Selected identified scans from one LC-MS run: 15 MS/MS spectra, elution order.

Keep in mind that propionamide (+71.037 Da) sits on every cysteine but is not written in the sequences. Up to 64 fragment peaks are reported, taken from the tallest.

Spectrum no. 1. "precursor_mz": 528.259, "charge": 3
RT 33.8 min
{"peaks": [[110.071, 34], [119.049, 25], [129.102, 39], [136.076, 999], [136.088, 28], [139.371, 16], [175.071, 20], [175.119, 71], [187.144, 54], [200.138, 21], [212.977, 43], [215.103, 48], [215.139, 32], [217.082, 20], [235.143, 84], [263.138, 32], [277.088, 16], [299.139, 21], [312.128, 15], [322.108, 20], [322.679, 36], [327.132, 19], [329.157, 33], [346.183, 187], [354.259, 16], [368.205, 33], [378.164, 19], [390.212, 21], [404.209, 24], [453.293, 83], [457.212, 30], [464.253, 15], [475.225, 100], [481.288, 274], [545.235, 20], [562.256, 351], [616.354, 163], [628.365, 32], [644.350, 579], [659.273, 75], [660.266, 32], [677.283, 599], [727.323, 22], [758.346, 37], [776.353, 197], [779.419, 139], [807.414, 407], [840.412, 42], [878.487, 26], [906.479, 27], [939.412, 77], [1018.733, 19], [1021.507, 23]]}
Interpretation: RGPGLYYVDSEGNR
Confidence in the match: very strong
Other contenders: n/a
Calculated monoisotopic mass: 1581.7536 Da | Protein: Proteasome subunit beta type-5 (PSMB5, Q32KL2) | Position in protein: 166-179
What each peak is: {"136.076": "Y immonium", "175.119": "y1", "215.103": "internal VD", "217.082": "internal SE", "235.143": "internal YV-CO", "263.138": "internal YV", "299.139": "internal YY-CO", "322.679": "b6^2", "327.132": "internal YY", "329.157": "y3-NH3", "346.183": "y3", "368.205": "b4", "378.164": "internal YVD", "404.209": "b7^2", "453.293": "a5", "457.212": "y4-H2O", "475.225": "y4", "481.288": "b5", "545.235": "y5-NH3", "562.256": "y5", "616.354": "a6", "644.350": "b6", "659.273": "y6-H2O", "660.266": "y6-NH3", "677.283": "y6", "758.346": "y7-H2O", "776.353": "y7", "779.419": "a7", "807.414": "b7", "878.487": "a8", "906.479": "b8", "939.412": "y8", "1021.507": "b9"}

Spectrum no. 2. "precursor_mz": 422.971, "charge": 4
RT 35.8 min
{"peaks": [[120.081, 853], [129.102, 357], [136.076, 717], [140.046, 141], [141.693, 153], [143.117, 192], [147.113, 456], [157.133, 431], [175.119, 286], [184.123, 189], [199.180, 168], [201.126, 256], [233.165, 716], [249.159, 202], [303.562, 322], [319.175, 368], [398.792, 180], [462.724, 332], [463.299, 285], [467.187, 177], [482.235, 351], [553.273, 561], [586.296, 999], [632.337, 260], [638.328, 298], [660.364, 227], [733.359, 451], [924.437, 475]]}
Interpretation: KHEAIETDIVAYSGR
Confidence in the match: strong
Other contenders: n/a
Calculated monoisotopic mass: 1687.8529 Da | Protein: Spectrin beta chain (SPTBN2, A0AAA9TLS4) | Position in protein: 494-508
What each peak is: {"136.076": "Y immonium", "175.119": "y1", "319.175": "y3", "462.724": "b8^2", "482.235": "y4", "553.273": "y5", "924.437": "b8"}

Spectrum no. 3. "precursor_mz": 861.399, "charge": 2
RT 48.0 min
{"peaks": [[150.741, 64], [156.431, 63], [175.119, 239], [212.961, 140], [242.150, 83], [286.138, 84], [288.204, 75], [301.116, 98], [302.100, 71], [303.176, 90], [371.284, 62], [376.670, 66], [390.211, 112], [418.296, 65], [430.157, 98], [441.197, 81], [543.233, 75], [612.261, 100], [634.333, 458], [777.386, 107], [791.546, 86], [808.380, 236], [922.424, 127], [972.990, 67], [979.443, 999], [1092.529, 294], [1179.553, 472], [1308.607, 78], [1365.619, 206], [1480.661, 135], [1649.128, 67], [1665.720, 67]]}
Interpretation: AGIDGESIGNCPFSQR
Confidence in the match: very strong
Other contenders: n/a
Calculated monoisotopic mass: 1720.7839 Da | Protein: Chloride intracellular channel protein 5 (CLIC5, P35526) | Position in protein: 207-222
What each peak is: {"175.119": "y1", "242.150": "b3", "286.138": "internal GID", "302.100": "internal DGE", "303.176": "y2", "390.211": "y3", "612.261": "b7-H2O", "634.333": "y5", "808.380": "y6", "922.424": "y7", "979.443": "y8", "1092.529": "y9", "1179.553": "y10", "1308.607": "y11", "1365.619": "y12", "1480.661": "y13"}

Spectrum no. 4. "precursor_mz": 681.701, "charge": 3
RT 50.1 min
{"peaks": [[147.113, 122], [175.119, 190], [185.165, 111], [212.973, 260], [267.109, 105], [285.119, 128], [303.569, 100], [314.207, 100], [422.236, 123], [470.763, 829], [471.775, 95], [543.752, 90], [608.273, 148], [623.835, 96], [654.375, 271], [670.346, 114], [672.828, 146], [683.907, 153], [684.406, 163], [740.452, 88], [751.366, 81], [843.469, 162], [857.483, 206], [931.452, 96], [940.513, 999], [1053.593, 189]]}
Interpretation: GNGTSM(ox)ISLIIPPKDQISR
Confidence in the match: strong
Other contenders: n/a
Calculated monoisotopic mass: 2042.0830 Da | Protein: Eukaryotic peptide chain release factor subunit 1 (ETF1, Q0VCX5) | Position in protein: 29-47
What each peak is: {"175.119": "y1", "314.207": "internal ISL", "422.236": "y7^2", "470.763": "y8^2", "683.907": "y12^2", "684.406": "y12^2 iso1", "740.452": "y13^2", "843.469": "y7", "857.483": "y15^2", "940.513": "y8", "1053.593": "y9"}

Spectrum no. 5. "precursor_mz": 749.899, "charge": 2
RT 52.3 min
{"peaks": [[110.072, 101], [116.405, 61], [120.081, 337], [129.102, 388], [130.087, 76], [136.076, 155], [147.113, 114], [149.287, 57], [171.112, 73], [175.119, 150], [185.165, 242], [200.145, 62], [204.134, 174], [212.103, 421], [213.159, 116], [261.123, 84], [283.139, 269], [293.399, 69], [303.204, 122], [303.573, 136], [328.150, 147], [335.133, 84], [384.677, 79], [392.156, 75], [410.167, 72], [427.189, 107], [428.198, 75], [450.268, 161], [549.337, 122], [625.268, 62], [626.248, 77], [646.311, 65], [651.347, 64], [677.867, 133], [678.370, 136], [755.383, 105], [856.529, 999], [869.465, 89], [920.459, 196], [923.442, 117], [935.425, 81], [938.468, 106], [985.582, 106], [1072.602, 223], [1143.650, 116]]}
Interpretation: GSPNASEPPLVFVGK
Confidence in the match: very strong
Other contenders: n/a
Calculated monoisotopic mass: 1497.7827 Da | Protein: Cytosol aminopeptidase (LAP3, P00727) | Position in protein: 268-282
What each peak is: {"120.081": "F immonium", "129.102": "y1-H2O", "130.087": "y1-NH3", "147.113": "y1", "185.165": "internal LV-CO", "204.134": "y2", "212.103": "internal PN", "213.159": "internal LV", "283.139": "internal PNA", "303.204": "y3", "410.167": "b5-NH3", "427.189": "b5", "450.268": "y4", "549.337": "y5", "625.268": "b7-H2O", "626.248": "b7-NH3", "677.867": "y13^2", "678.370": "y13^2 iso1", "856.529": "y8", "985.582": "y9", "1072.602": "y10", "1143.650": "y11"}

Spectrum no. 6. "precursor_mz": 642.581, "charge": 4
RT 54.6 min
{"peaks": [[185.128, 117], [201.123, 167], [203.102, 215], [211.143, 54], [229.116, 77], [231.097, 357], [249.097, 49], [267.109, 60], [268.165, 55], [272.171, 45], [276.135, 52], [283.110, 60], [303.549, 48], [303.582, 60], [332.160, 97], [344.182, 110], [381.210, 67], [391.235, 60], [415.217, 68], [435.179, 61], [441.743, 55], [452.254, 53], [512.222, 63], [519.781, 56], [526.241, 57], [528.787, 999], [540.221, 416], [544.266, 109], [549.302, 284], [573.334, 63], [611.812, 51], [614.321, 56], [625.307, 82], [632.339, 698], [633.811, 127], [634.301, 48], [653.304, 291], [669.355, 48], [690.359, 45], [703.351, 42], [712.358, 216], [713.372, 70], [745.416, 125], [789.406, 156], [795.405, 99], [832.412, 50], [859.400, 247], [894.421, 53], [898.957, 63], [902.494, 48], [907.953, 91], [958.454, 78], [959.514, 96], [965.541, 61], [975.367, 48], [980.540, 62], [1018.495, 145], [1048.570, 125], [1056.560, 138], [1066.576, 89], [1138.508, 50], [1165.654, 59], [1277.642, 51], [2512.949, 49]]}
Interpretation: TELAEPIAIRPTSETVM(ox)YPAYAK
Confidence in the match: strong
Other contenders: n/a
Calculated monoisotopic mass: 2566.2989 Da | Protein: Bifunctional glutamate/proline--tRNA ligase (EPRS1, A0AAA9TMZ2) | Position in protein: 1116-1138
What each peak is: {"201.123": "y2-NH3", "203.102": "a2", "231.097": "b2", "332.160": "internal YPA", "344.182": "b3", "381.210": "y3", "415.217": "b4", "452.254": "y4", "526.241": "b5-H2O", "544.266": "b5", "549.302": "y5", "712.358": "y6", "795.405": "y7-CH4SO", "859.400": "y7", "898.957": "y16-NH3^2", "958.454": "y8"}
Likely interfering peptide: DIPGLTDTTVPR (2+), giving b2 229.116, y2 272.171, y5 573.334, y7 789.406, y8 902.494, y9 959.514, y10 1056.560

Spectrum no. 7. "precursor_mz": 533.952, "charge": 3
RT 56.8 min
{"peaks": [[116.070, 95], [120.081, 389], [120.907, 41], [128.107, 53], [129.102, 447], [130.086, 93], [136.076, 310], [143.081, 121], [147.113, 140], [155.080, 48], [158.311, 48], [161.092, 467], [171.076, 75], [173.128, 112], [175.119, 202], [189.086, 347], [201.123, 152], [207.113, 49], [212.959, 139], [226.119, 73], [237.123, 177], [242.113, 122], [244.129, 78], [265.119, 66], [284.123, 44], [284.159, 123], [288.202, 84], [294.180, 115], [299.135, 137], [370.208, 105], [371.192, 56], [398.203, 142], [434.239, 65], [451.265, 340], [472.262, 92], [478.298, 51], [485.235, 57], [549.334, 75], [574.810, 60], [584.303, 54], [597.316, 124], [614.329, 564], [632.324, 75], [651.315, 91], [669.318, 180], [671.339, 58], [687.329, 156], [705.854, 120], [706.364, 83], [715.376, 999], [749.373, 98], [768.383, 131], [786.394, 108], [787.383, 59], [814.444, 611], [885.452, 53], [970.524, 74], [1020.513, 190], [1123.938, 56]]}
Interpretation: TSLSPGSGVVTYYLR
Confidence in the match: very strong
Other contenders: n/a
Calculated monoisotopic mass: 1598.8304 Da | Protein: Cytoplasmic aconitate hydratase (ACO1, Q0VCU1) | Position in protein: 469-483
What each peak is: {"136.076": "Y immonium", "155.080": "internal PG", "161.092": "a2", "171.076": "b2-H2O", "173.128": "internal SL-CO", "175.119": "y1", "189.086": "b2", "201.123": "internal SL", "226.119": "internal SGV-H2O", "237.123": "internal TY-CO", "242.113": "internal SPG", "244.129": "internal SGV", "265.119": "internal TY", "284.159": "b3-H2O", "288.202": "y2", "299.135": "internal PGSG", "371.192": "b4-H2O", "398.203": "internal PGSGV", "434.239": "y3-NH3", "451.265": "y3", "597.316": "y11-H2O^2", "614.329": "y4", "669.318": "b8-H2O", "687.329": "b8", "715.376": "y5", "768.383": "b9-H2O", "786.394": "b9", "814.444": "y6", "970.524": "y8"}

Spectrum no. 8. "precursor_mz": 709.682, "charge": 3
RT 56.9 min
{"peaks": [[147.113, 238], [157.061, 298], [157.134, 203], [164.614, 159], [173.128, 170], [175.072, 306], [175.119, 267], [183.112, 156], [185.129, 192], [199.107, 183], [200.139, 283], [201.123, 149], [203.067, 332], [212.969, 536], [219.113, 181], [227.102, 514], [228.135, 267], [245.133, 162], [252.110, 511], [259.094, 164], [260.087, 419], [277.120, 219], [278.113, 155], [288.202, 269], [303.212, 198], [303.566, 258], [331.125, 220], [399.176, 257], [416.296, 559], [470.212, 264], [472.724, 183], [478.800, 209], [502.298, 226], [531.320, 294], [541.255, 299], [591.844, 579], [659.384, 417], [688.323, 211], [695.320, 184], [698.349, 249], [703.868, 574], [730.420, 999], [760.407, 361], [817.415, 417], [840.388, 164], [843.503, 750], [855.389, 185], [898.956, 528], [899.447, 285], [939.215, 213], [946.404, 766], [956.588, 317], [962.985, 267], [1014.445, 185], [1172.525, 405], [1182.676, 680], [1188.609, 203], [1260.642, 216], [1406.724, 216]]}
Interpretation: SDGAYNIFANDKESIGNLAK
Confidence in the match: strong
Other contenders: n/a
Calculated monoisotopic mass: 2126.0280 Da | Protein: Nidogen-1 (NID1, A6QNS6) | Position in protein: 232-251
What each peak is: {"147.113": "y1", "175.072": "a2", "200.139": "y2-H2O", "201.123": "y2-NH3", "203.067": "b2", "260.087": "b3", "331.125": "b4", "502.298": "y5", "703.868": "y13^2", "760.407": "y14^2", "898.956": "y16^2", "962.985": "y18^2", "1188.609": "y11", "1406.724": "y13"}
Likely interfering peptide: GGHFAAFEEPELLAQDIRK (3+), giving b3 252.110, y2 303.212, b4 399.176, y3 416.296, b5 470.212, y4 531.320, y5 659.384, b7 688.323, y6 730.420, y7 843.503, b9 946.404, y8 956.588, y10 1182.676

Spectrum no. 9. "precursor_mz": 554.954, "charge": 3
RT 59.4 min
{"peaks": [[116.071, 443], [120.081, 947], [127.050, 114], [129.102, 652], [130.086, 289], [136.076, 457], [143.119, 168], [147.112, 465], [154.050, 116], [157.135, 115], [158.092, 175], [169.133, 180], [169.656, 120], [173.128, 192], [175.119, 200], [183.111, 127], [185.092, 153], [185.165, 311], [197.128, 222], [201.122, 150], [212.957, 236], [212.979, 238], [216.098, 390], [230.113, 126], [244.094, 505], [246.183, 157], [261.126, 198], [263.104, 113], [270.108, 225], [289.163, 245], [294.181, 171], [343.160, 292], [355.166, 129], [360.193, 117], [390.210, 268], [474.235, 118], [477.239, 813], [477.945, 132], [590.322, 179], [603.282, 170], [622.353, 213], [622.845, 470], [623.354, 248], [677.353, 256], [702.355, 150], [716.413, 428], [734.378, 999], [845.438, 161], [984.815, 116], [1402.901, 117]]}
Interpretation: NEVLM(ox)VNIGSLSTGGR
Confidence in the match: very strong
Other contenders: n/a
Calculated monoisotopic mass: 1661.8407 Da
What each peak is: {"158.092": "y1-NH3", "175.119": "y1", "216.098": "a2", "244.094": "b2", "289.163": "y3", "343.160": "b3", "360.193": "internal VLM(ox)", "390.210": "y4", "474.235": "internal LM(ox)VN", "477.239": "y5", "590.322": "y6", "603.282": "b5", "677.353": "y7", "702.355": "b6", "734.378": "y8"}

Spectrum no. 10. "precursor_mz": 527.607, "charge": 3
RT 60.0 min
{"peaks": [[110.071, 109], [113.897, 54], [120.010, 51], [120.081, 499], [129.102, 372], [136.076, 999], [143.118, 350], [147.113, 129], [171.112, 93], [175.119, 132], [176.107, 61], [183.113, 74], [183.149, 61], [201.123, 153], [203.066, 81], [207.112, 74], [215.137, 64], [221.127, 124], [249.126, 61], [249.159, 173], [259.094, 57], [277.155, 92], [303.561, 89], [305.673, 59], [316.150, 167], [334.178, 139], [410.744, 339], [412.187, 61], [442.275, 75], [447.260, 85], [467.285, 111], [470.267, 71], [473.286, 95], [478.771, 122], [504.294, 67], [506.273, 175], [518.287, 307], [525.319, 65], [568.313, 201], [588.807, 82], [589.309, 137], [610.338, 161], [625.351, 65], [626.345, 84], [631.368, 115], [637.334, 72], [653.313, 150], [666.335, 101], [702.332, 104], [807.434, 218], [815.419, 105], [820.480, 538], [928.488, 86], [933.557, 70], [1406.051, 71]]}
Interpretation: SDLKEEILM(ox)LM(ox)AR
Confidence in the match: strong
Other contenders: n/a
Calculated monoisotopic mass: 1579.7950 Da | Protein: Small ribosomal subunit protein mS39 (PTCD3, Q2KI62) | Position in protein: 528-540
What each peak is: {"175.119": "y1", "203.066": "b2", "316.150": "b3", "442.275": "y4-CH4SO", "506.273": "y4", "589.309": "y5-CH4SO", "653.313": "y5", "702.332": "b6", "815.419": "b7", "928.488": "b8"}
Likely interfering peptide: GLYLSDIPIHNALR (3+), giving b2 171.112, b3 334.178, b4 447.260, y4 473.286, y5 610.338, y7 820.480, y8 933.557

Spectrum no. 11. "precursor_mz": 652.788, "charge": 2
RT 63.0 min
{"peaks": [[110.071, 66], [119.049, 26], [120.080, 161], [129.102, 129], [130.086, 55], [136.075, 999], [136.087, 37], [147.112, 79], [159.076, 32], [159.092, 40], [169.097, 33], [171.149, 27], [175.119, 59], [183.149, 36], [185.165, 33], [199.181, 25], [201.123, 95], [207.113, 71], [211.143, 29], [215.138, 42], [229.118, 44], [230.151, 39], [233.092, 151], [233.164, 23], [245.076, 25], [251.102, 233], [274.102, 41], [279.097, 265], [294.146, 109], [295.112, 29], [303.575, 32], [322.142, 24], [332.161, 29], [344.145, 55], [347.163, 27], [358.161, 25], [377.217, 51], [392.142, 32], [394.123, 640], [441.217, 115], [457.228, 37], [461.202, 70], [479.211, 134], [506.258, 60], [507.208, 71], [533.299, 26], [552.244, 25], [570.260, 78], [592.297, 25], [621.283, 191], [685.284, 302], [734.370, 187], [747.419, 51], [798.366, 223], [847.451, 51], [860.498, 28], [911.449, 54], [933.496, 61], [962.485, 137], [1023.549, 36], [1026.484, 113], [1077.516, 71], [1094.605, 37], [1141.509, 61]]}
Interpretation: YDDLIDEFM(ox)K
Confidence in the match: very strong
Other contenders: n/a
Calculated monoisotopic mass: 1303.5642 Da | Protein: Malic enzyme (ME2, A0A3Q1MWG7) | Position in protein: 268-277
What each peak is: {"120.080": "F immonium", "129.102": "y1-H2O", "130.086": "y1-NH3", "136.075": "Y immonium", "147.112": "y1", "201.123": "internal DL-CO", "229.118": "internal DL", "230.151": "y2-CH4SO", "245.076": "internal DE", "251.102": "a2", "279.097": "b2", "294.146": "y2", "295.112": "internal FM(ox)", "344.145": "internal DDL", "358.161": "internal IDE", "377.217": "y3-CH4SO", "392.142": "internal DEF", "394.123": "b3", "441.217": "y3", "457.228": "internal DDLI", "479.211": "a4", "506.258": "y4-CH4SO", "507.208": "b4", "552.244": "y4-H2O", "570.260": "y4", "621.283": "y5-CH4SO", "685.284": "y5", "734.370": "y6-CH4SO", "798.366": "y6", "847.451": "y7-CH4SO", "911.449": "y7", "962.485": "y8-CH4SO", "1026.484": "y8", "1141.509": "y9"}

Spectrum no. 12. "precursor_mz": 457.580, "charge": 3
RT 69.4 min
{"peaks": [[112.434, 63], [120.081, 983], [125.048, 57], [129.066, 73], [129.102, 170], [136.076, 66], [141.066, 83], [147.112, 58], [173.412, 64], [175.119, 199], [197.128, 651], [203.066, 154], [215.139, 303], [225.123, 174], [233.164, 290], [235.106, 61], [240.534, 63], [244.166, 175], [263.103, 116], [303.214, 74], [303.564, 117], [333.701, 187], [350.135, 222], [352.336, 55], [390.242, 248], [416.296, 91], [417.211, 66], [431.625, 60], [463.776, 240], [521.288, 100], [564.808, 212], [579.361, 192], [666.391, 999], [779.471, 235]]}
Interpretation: ELSDFISYLKR
Confidence in the match: very strong
Other contenders: n/a
Calculated monoisotopic mass: 1369.7242 Da | Protein: Protein disulfide-isomerase A3 (PDIA3, P38657) | Position in protein: 472-482
What each peak is: {"120.081": "F immonium", "136.076": "Y immonium", "175.119": "y1", "203.066": "internal SD", "215.139": "a2", "225.123": "b2-H2O", "235.106": "internal DF-CO", "263.103": "internal DF", "303.214": "y2", "333.701": "y5^2", "350.135": "internal SDF", "390.242": "y6^2", "416.296": "y3", "463.776": "y7^2", "521.288": "y8^2", "564.808": "y9^2", "579.361": "y4", "666.391": "y5", "779.471": "y6"}

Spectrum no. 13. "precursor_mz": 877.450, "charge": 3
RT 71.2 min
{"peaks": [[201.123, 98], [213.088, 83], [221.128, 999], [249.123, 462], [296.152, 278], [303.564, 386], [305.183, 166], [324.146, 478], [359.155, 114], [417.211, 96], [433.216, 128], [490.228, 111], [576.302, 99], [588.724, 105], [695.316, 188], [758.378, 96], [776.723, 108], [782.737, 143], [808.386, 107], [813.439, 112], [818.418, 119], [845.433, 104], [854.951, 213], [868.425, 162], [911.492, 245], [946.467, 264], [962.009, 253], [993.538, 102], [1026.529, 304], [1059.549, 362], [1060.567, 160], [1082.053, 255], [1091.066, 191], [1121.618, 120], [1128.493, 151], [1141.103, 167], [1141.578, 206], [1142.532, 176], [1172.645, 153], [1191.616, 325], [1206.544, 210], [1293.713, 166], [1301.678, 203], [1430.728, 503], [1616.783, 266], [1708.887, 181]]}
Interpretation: TFTTQETITNAETAKEWFLLSAK
Confidence in the match: strong
Other contenders: n/a
Calculated monoisotopic mass: 2629.3275 Da | Protein: Glucose-6-phosphate isomerase (GPI, Q3ZBD7) | Position in protein: 212-234
What each peak is: {"201.123": "y2-NH3", "221.128": "a2", "249.123": "b2", "305.183": "y3", "359.155": "internal TQE", "433.216": "b4-H2O", "854.951": "y15^2", "911.492": "y16^2", "962.009": "y17^2", "993.538": "y8", "1026.529": "y18^2", "1082.053": "y19-NH3^2", "1121.618": "y9", "1141.103": "y20^2", "1191.616": "y21^2", "1293.713": "y11", "1708.887": "y15"}

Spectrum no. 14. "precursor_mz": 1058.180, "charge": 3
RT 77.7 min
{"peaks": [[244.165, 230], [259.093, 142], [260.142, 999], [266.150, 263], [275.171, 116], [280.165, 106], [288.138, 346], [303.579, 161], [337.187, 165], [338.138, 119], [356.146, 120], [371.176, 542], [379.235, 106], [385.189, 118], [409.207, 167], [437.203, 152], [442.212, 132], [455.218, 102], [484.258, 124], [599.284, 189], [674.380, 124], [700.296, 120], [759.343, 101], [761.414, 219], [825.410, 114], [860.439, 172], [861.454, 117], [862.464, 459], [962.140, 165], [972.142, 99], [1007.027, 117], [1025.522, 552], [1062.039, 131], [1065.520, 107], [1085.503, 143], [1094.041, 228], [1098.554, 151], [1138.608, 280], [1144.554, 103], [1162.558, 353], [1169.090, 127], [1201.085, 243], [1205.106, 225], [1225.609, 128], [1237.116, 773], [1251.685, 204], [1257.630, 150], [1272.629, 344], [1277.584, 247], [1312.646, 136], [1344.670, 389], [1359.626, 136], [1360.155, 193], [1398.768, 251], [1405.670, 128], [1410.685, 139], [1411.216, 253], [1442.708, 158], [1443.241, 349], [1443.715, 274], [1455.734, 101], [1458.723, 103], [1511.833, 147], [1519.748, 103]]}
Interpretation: EEPVCAPESM(ox)GSEDILFLLYTSGSTGKPK
Confidence in the match: strong
Other contenders: n/a
Calculated monoisotopic mass: 3171.4992 Da
What each peak is: {"244.165": "y2", "259.093": "b2", "338.138": "b3-H2O", "356.146": "b3", "371.176": "internal PVC", "437.203": "b4-H2O", "442.212": "internal PVCA", "455.218": "b4", "674.380": "y7", "700.296": "b6", "761.414": "y8", "862.464": "y9", "972.142": "y27^3", "1007.027": "y19^2", "1025.522": "y10", "1138.608": "y11", "1205.106": "y23-CH4SO^2", "1237.116": "y23^2", "1251.685": "y12", "1272.629": "y24^2", "1398.768": "y13", "1511.833": "y14"}

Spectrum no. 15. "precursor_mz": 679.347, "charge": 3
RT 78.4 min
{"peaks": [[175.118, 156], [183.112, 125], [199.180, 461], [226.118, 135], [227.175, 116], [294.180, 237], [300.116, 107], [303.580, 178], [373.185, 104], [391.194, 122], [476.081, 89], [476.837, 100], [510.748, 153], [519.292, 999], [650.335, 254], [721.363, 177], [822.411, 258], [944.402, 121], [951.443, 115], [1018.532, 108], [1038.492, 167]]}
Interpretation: IIGLDQVAGMSETAMPGAFK
Confidence in the match: strong
Other contenders: n/a
Calculated monoisotopic mass: 2035.0118 Da | Protein: Myosin-9 (MYH9, F1MQ37) | Position in protein: 618-637
What each peak is: {"183.112": "y3^2", "199.180": "a2", "226.118": "internal PGA", "227.175": "b2", "294.180": "y2", "373.185": "internal PGAF", "510.748": "y10-H2O^2", "519.292": "y5", "650.335": "y6", "721.363": "y7", "822.411": "y8", "951.443": "y9", "1038.492": "y10"}

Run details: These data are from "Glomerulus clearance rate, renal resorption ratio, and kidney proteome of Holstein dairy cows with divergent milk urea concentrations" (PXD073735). Sample from Bos taurus. The sample: strain: German Holstein; material: kidney cortex and medulla; medium: total mixed ration, 15% crude protein. Proteins were subjected to digestion with trypsin. Instrument used: Q Exactive HF.